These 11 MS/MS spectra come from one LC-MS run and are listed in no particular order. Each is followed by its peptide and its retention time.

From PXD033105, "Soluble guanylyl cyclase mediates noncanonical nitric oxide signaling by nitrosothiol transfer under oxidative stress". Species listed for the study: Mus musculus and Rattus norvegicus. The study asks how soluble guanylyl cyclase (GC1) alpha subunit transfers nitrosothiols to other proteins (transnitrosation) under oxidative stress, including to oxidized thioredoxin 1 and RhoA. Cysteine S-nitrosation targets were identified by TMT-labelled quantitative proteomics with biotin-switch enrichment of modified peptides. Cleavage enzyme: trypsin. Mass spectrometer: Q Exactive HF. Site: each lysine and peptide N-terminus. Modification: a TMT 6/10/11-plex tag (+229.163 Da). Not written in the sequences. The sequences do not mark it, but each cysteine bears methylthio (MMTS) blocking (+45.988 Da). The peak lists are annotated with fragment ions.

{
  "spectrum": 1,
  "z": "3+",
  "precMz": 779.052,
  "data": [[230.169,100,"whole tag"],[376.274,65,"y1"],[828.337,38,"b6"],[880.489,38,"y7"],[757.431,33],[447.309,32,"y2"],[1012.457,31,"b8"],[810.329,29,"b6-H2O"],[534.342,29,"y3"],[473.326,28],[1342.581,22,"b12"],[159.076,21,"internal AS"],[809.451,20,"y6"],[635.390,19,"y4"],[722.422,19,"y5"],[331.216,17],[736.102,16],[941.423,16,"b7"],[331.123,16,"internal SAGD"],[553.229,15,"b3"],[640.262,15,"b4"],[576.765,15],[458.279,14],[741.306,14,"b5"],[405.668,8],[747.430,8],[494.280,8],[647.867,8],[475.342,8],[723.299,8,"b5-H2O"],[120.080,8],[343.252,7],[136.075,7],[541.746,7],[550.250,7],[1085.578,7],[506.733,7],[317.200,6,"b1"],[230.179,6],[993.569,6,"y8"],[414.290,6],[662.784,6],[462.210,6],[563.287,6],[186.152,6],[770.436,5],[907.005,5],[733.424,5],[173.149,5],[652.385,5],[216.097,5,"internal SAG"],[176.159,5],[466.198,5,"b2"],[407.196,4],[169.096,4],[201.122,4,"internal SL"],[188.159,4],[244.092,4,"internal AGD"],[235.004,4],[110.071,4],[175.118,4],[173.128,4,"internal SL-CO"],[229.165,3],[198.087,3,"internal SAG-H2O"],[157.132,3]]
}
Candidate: SCSSTSLASAGDIASSTSAK
Confidence: very strong
Recorded at 143.3 min

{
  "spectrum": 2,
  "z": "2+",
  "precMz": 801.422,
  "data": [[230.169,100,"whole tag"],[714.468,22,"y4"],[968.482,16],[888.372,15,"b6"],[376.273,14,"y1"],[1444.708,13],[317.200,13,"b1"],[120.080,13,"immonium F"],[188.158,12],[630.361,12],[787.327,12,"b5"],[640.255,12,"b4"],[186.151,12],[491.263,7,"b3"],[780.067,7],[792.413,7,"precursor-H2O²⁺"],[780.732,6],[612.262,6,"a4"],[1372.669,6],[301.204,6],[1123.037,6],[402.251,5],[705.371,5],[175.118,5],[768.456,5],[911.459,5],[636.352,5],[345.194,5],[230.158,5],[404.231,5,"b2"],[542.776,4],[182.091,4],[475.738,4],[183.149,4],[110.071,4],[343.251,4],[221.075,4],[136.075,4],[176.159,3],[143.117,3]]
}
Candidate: SSSCFTPLQK
Confidence: very strong
Recorded at 149.2 min

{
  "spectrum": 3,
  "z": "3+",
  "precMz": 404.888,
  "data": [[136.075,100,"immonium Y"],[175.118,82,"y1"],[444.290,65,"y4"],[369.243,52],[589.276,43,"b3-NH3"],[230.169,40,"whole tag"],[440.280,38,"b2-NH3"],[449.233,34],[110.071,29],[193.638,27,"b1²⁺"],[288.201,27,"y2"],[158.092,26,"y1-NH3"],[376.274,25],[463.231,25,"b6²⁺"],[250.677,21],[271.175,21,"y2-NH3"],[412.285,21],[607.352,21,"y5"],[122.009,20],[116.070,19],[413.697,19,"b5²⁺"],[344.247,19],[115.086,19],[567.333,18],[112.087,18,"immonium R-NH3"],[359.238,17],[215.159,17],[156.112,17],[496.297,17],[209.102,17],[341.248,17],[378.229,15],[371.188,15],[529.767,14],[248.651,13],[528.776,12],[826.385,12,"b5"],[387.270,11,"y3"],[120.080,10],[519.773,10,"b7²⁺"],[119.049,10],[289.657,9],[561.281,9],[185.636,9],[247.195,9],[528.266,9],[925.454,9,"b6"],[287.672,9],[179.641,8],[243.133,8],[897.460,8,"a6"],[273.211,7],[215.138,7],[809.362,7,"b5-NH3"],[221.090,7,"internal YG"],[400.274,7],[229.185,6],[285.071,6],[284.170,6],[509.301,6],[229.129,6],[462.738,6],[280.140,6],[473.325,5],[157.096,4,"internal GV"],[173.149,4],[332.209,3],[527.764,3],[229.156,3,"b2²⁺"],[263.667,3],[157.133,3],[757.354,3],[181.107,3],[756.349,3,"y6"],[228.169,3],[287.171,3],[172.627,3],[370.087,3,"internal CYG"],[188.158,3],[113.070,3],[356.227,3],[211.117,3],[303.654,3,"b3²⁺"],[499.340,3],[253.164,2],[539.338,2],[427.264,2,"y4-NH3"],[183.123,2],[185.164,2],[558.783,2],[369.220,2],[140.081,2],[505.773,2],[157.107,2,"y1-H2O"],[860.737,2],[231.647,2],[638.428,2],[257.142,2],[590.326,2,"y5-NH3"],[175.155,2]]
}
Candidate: RACYGVLR
Confidence: very strong
Recorded at 90.3 min

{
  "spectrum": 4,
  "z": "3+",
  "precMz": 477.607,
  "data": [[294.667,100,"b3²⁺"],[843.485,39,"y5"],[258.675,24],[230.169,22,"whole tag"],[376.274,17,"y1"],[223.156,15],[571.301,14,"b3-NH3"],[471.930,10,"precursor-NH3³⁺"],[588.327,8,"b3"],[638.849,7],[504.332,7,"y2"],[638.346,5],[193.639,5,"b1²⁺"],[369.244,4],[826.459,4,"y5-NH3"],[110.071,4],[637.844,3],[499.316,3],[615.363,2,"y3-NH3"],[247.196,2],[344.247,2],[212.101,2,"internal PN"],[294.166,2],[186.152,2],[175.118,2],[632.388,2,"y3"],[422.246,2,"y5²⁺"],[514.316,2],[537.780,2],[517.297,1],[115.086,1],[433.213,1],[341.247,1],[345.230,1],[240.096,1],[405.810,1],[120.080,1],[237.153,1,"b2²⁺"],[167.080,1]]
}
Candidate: RSDPNQQK
Confidence: very strong
Recorded at 29.0 min

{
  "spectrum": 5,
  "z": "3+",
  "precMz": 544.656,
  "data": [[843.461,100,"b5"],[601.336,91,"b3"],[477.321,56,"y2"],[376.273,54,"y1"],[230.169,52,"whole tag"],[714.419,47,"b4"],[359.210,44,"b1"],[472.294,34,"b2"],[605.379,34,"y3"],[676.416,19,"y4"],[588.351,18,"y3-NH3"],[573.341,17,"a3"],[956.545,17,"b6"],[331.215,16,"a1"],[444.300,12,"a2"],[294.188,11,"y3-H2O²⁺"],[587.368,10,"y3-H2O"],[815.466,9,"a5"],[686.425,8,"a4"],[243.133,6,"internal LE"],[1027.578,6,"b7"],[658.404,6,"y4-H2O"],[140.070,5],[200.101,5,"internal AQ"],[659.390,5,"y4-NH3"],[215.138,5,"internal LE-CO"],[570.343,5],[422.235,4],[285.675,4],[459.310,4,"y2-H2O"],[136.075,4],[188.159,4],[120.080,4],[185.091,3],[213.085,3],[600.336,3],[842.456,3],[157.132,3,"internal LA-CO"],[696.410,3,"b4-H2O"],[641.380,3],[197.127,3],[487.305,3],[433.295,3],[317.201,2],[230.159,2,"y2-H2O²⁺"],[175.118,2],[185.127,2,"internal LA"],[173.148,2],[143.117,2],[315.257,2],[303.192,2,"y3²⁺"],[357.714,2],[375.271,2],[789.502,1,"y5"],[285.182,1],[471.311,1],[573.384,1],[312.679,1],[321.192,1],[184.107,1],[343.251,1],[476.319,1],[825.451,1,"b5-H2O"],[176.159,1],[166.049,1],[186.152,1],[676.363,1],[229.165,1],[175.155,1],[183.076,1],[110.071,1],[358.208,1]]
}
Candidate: ELELELAQTK
Confidence: very strong
Recorded at 157.6 min

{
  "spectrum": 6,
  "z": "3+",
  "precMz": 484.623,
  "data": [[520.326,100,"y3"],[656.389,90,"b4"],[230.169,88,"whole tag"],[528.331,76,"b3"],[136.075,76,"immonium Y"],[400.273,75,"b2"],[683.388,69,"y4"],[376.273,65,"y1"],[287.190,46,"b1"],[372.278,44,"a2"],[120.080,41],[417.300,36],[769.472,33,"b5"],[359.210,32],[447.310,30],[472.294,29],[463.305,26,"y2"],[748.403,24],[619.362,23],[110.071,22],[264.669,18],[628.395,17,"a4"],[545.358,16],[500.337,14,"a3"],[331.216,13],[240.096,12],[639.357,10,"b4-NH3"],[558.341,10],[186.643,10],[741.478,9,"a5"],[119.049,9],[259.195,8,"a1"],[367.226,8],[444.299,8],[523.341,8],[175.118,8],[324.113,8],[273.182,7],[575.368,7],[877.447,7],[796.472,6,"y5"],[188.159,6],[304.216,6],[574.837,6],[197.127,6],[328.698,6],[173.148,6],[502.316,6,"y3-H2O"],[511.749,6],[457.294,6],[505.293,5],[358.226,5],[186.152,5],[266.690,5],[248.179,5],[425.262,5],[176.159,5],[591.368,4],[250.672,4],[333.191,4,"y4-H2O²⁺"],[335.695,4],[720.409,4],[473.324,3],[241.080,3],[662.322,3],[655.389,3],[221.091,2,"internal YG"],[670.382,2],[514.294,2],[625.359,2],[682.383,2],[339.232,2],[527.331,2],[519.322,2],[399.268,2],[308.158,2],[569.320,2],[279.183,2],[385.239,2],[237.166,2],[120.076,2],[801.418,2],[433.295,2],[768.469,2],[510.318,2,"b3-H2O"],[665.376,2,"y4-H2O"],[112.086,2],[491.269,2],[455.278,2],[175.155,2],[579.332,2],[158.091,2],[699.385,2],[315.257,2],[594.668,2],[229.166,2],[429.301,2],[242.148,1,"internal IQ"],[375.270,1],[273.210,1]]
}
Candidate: GIQQLYGSK
Confidence: very strong
Recorded at 124.0 min

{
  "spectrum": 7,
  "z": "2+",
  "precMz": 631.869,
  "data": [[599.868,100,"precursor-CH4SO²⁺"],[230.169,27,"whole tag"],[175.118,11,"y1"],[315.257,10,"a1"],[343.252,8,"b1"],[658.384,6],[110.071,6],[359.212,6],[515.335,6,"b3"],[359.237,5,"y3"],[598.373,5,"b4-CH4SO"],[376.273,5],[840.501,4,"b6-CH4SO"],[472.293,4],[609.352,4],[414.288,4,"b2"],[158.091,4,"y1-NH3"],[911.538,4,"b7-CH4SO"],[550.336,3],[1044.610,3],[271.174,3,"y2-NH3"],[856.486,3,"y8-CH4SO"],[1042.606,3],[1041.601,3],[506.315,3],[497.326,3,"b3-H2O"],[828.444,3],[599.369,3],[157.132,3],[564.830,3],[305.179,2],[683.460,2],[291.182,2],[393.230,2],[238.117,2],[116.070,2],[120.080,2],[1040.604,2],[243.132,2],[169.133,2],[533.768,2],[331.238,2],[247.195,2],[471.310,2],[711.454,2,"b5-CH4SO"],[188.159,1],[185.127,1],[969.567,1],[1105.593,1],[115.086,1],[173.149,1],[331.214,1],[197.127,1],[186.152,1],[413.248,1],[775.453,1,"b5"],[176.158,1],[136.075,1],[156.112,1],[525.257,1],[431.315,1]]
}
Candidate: LATM(ox)LEALR
Confidence: very strong
Recorded at 146.4 min

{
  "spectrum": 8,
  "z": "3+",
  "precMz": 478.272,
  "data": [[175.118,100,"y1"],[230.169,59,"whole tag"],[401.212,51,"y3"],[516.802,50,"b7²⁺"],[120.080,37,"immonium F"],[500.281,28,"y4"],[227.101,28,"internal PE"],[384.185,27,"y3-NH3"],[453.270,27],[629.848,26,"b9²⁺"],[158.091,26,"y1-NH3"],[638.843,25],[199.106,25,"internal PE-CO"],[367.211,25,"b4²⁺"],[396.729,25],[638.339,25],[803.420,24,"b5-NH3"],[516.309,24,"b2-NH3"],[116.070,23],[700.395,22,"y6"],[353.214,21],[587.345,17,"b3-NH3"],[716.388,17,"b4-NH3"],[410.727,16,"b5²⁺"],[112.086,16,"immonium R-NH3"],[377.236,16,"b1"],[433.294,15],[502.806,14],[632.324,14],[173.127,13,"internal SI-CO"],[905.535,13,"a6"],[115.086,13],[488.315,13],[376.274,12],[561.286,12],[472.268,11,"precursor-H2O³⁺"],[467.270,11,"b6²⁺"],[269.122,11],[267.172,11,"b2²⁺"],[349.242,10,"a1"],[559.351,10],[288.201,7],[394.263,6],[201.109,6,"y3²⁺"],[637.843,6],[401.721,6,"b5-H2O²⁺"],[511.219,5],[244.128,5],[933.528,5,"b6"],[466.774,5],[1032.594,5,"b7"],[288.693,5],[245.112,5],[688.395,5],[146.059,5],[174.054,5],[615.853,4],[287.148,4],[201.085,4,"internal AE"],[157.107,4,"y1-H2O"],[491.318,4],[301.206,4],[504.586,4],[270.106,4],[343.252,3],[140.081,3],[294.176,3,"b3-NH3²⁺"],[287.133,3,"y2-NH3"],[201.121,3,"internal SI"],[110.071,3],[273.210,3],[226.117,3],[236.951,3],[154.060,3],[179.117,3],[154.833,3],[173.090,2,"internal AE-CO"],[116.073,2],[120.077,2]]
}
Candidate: FRAESIVPER
Confidence: very strong
Recorded at 102.2 min

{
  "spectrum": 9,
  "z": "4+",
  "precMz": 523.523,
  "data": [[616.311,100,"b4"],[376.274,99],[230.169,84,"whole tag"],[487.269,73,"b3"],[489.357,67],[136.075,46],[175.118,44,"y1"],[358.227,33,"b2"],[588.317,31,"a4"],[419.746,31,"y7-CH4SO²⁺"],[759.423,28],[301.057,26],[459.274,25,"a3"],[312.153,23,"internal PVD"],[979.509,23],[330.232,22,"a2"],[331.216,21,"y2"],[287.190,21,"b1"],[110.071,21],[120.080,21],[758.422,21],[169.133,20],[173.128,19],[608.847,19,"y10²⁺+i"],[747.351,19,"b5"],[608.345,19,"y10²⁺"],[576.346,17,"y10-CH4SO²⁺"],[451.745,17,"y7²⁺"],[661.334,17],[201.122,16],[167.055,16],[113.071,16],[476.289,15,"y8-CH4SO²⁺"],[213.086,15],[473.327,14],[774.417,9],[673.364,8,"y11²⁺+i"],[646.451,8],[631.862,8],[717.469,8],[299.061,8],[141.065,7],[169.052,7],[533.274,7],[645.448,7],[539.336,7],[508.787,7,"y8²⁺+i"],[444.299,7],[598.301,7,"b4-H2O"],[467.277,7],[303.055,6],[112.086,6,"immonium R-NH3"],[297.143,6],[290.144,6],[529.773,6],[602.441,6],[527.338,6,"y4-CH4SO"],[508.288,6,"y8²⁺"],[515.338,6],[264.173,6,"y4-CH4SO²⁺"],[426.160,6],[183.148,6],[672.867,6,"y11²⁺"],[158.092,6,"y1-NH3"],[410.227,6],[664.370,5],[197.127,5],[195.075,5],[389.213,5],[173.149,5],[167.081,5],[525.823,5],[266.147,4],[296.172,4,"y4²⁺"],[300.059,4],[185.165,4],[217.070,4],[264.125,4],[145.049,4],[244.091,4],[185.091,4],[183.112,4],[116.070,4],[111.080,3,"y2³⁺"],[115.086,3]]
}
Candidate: GAEEMETVIPVDIM(ox)RR
Confidence: very strong
Recorded at 145.2 min

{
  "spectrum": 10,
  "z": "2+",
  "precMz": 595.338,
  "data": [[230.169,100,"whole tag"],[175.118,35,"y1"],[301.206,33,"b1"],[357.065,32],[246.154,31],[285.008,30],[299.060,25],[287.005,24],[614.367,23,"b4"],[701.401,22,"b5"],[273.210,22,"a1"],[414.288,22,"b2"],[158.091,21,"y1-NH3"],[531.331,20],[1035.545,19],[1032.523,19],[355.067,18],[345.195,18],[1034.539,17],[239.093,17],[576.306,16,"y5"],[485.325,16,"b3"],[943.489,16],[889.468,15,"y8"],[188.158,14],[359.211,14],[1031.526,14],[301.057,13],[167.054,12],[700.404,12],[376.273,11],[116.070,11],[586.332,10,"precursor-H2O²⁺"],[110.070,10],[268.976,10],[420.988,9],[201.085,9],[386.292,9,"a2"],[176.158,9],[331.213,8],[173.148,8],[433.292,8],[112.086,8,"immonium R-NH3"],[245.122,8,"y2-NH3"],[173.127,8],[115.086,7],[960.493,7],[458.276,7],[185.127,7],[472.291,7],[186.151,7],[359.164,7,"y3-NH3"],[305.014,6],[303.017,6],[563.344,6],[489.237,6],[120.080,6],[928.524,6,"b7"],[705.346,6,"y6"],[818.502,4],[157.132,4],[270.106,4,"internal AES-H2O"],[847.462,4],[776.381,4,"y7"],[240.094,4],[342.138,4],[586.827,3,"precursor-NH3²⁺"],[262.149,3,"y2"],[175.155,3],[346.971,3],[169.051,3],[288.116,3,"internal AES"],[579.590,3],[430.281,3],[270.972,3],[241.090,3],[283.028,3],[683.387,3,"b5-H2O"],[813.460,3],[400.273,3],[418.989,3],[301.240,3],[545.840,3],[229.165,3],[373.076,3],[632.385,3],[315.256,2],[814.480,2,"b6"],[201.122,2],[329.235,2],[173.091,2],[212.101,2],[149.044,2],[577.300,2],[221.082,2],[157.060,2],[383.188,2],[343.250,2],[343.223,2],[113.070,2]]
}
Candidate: AIAESLNSR
Confidence: very strong
Recorded at 87.9 min

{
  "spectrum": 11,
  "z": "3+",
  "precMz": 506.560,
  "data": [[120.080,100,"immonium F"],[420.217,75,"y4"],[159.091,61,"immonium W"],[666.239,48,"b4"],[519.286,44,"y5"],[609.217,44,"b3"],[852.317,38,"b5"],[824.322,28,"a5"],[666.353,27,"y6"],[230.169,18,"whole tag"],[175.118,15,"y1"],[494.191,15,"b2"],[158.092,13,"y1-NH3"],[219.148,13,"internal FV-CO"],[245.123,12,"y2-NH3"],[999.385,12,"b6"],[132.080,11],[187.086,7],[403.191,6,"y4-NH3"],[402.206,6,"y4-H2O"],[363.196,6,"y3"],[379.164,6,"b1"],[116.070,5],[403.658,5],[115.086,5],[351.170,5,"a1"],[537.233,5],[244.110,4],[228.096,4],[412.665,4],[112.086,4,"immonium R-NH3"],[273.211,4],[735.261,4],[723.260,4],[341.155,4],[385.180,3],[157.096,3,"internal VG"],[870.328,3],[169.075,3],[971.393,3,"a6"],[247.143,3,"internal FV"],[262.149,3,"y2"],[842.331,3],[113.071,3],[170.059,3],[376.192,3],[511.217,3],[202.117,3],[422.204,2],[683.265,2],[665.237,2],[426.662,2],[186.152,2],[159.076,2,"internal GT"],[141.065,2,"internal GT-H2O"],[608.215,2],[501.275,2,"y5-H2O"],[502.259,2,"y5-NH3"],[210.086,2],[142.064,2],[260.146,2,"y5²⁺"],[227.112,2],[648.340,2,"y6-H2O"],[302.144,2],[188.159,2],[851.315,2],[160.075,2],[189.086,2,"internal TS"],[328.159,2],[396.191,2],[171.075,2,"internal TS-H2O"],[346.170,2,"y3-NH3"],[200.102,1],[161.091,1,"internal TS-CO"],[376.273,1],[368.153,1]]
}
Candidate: CDDGWFVGTSR
Confidence: very strong
Recorded at 165.7 min